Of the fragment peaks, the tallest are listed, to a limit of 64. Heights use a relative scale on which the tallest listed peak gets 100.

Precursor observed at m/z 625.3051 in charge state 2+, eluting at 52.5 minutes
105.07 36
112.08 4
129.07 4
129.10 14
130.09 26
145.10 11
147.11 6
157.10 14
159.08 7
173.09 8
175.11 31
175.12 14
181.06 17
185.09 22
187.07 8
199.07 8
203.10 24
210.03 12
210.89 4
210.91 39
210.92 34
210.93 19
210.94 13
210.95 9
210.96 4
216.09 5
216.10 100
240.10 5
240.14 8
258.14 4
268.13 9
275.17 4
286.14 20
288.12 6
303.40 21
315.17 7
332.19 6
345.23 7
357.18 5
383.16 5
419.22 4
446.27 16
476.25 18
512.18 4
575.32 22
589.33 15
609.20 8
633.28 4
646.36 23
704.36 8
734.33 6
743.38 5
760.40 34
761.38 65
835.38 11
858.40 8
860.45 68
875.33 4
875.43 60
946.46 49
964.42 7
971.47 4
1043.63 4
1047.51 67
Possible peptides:
1) TTTADNAETGLR, 0.99
PTMs: none
Formula: C49H84N16O22
Monoisotopic mass: 1248.5946 Da
Explained intensity: 38%
Bond coverage: 9 of 11
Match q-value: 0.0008
From protein: AT02348p (UQCR-C2, Q9VV75)
Residues: 118-129
Measured neutral mass: 1248.596 Da
Peptide ends: one end was not made by the enzyme
Order not shown by the fragments: G10-L11
Peak identities:
105.07 36 unknown
112.08 4 unknown
129.07 4 unknown
129.10 14 unknown
130.09 26 unknown
145.10 11 unknown
147.11 6 unknown
157.10 14 unknown
159.08 7 unknown
173.09 8 unknown
175.11 31 a2
175.12 14 y1
181.06 17 unknown
185.09 22 b2-H2O
187.07 8 unknown
199.07 8 unknown
203.10 24 b2
210.03 12 unknown
210.89 4 unknown
210.91 39 unknown
210.92 34 unknown
210.93 19 unknown
210.94 13 unknown
210.95 9 unknown
210.96 4 unknown
216.09 5 unknown
216.10 100 unknown
240.10 5 unknown
240.14 8 unknown
258.14 4 unknown
268.13 9 unknown
275.17 4 unknown
286.14 20 b3-H2O
288.12 6 internal-TAD
303.40 21 unknown
315.17 7 y6-NH3^2+
332.19 6 unknown
345.23 7 y3
357.18 5 b4-H2O
383.16 5 unknown
419.22 4 unknown
446.27 16 y4
476.25 18 unknown
512.18 4 unknown
575.32 22 y5
589.33 15 unknown
609.20 8 unknown
633.28 4 unknown
646.36 23 y6
704.36 8 unknown
734.33 6 unknown
743.38 5 y7-NH3
760.40 34 y7
761.38 65 unknown
835.38 11 unknown
858.40 8 y8-NH3
860.45 68 unknown
875.33 4 unknown
875.43 60 y8
946.46 49 y9
964.42 7 unknown
971.47 4 unknown
1043.63 4 unknown
1047.51 67 y10

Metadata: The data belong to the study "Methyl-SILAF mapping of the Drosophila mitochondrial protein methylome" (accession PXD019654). Sample from Drosophila melanogaster. Cleaved with trypsin. Fragmentation: HCD.